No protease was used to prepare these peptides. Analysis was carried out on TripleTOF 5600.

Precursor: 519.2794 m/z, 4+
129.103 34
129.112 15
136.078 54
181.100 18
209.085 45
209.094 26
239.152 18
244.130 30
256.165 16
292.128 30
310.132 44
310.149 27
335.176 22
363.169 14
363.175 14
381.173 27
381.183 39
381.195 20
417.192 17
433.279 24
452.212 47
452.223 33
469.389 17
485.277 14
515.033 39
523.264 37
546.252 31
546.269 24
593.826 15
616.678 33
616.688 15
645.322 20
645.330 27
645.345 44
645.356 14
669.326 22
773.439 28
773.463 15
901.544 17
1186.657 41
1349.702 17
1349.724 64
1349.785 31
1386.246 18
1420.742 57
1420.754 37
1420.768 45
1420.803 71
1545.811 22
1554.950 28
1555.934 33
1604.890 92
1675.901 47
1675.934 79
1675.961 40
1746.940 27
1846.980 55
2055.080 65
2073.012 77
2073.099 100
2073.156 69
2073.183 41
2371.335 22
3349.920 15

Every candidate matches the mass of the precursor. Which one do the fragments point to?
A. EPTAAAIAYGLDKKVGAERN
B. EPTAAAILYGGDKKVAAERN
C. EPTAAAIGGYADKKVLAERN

A, EPTAAAIAYGLDKKVGAERN. Looking at matched b and y ions, we get 11 for A, 5 for B and 5 for C.

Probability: 99%
Peaks accounted for:
  546.269 y5
  645.330 y6
  773.439 y7
  1186.657 y11
  593.826 y11++
  1349.724 y12
  1420.754 y13
  1604.890 y15
  1675.901 y16
  1746.940 y17
  616.678 y18+++
  209.094 b2-H2O
  381.173 b4-H2O
  452.212 b5-H2O
  244.130 internal TAA
  256.165 internal AAI
  292.128 internal AYG
  136.078 imm(Y)